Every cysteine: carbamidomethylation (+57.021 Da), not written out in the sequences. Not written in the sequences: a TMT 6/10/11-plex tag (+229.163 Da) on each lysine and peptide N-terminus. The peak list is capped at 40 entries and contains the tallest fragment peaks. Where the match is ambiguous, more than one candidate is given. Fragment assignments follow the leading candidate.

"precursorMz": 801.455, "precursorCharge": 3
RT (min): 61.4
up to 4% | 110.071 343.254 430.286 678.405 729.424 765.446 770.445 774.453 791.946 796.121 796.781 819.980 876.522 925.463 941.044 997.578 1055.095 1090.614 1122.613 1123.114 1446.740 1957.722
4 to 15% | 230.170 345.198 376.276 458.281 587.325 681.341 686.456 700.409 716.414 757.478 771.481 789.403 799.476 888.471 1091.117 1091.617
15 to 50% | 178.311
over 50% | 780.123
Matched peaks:
ion	m/z
y_1 +K	376.276
y_5	757.478
y_11^2	678.405
b_1 +D	345.198
b_2 +I	458.281
b_3 +E	587.325
b_4 +L	700.409
b_5 +V	799.476
a_2	430.286
a_5	771.481
prec-64^3	780.123
cleaved tag	230.170
First choice: DIELVM(ox)TQAGVSRPNAVK (fairly confident)
Mods: oxidation on M6
Formula: C98[13C]8H182N26[15N]2O32S
Measured neutral mass: 2401.343 Da
Residues whose order the peaks leave open: M6-T7, Q8-R13, P14-V17

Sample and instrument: The analysed material came from Arabidopsis thaliana. The study asks how the phytochromobilin synthase gene HY2 takes part in the salt stress response of Arabidopsis. Seedlings of wild type (Col-4) and the hy2 mutant were treated with 200 mM NaCl or water (mock) for 5 h. Proteins were compared by TMT6-labelled quantitative proteomics with peptide pre-fractionation. Conditions of this sample: strain: Col-4; material: seedlings; genotype: wild type; medium: half-strength Murashige and Skoog, 1% sucrose, agar; fraction: 5. Enzyme used for proteolysis: trypsin. How were the spectra acquired? On Orbitrap Fusion Lumos, using HCD.